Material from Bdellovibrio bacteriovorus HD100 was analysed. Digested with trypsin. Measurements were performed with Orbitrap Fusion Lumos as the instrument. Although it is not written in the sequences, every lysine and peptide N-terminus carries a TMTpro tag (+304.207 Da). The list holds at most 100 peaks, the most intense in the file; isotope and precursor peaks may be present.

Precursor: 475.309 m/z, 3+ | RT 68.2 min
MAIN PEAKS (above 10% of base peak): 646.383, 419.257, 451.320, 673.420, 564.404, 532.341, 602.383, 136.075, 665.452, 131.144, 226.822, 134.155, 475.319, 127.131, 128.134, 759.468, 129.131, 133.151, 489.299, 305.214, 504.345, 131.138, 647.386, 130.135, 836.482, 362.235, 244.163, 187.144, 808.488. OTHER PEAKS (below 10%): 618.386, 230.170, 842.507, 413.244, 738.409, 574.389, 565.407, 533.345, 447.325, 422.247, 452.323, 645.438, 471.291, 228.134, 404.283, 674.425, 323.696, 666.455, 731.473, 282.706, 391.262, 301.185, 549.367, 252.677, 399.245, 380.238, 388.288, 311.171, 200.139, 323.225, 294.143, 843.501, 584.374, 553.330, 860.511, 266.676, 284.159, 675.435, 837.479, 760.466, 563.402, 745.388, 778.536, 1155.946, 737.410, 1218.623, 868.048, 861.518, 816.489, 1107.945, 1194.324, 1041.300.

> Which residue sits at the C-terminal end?
K, that is, lysine.

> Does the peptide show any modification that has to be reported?
No.

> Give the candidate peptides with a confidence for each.
NINLTLK, probability 0.99

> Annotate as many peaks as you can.
127.131 → reporter
128.134 → reporter
129.131 → reporter
130.135 → reporter
131.138 → reporter
131.144 → reporter
133.151 → reporter
134.155 → reporter
200.139 → int. IN-CO
228.134 → int. IN
282.706 → y2(2+)
305.214 → cleaved tag
391.262 → a1
419.257 → b1
451.320 → y1
452.323 → y1 M+1
504.345 → a2
532.341 → b2
533.345 → b2 M+1
564.404 → y2
565.407 → y2 M+1
618.386 → a3
646.383 → b3
647.386 → b3 M+1
665.452 → y3
666.455 → y3 M+1
731.473 → a4
759.468 → b4
760.466 → b4 M+1
778.536 → y4
842.507 → b5-H2O
860.511 → b5
861.518 → b5 M+1